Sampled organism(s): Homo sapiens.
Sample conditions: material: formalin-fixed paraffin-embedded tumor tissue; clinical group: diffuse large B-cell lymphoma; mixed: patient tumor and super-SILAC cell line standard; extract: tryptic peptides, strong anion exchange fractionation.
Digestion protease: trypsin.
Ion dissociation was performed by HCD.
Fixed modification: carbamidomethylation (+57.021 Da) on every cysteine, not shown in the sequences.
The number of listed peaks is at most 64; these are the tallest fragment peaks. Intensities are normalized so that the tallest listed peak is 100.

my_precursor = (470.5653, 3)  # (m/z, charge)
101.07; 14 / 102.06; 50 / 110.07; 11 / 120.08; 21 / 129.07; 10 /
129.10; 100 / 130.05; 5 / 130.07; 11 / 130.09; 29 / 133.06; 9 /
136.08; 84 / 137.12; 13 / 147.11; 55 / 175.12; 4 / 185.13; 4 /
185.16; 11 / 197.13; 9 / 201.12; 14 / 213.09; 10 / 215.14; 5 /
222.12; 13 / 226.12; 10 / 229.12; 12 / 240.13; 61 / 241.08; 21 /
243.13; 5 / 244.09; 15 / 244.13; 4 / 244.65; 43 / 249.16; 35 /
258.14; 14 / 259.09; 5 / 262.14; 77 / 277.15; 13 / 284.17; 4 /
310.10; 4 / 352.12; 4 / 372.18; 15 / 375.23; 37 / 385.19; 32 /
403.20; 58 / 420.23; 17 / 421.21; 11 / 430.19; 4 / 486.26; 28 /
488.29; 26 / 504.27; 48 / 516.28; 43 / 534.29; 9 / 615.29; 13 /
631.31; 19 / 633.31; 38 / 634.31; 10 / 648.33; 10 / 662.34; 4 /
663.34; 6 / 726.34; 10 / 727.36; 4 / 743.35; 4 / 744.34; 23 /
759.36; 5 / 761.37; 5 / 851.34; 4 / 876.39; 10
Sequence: EKYIDQEELN(deam)K [firm]
PTMs: deamidation on N10; Elemental formula: C61H96N14O24; Calculated monoisotopic mass: 1408.6722 Da; Precursor mass error: +1.3 ppm; Matched intensity: 75%; Observed mass: 1408.674 Da; Stretches of unproven order: E1-K2
Fragment matches: 101.07 = imm. Q; 102.06 = a1; 129.10 = y1-H2O; 130.09 = y1-NH3; 136.08 = imm. Y; 147.11 = y1; 201.12 = internal ID-CO; 215.14 = internal EL-CO; 229.12 = internal ID; 240.13 = b2-H2O; 241.08 = internal EE-H2O; 243.13 = internal EL; 244.09 = internal DQ; 244.13 = y2-H2O; 249.16 = internal YI-CO; 258.14 = b2; 259.09 = internal EE; 262.14 = y2; 277.15 = internal YI; 372.18 = y6-H2O^2; 375.23 = y3; 403.20 = b3-H2O; 421.21 = b3; 430.19 = y7-NH3^2; 486.26 = y4-H2O; 504.27 = y4; 516.28 = b4-H2O; 534.29 = b4; 615.29 = y5-H2O; 631.31 = b5-H2O; 633.31 = y5; 743.35 = y6-H2O; 744.34 = y6-NH3; 759.36 = b6-H2O; 761.37 = y6; 876.39 = y7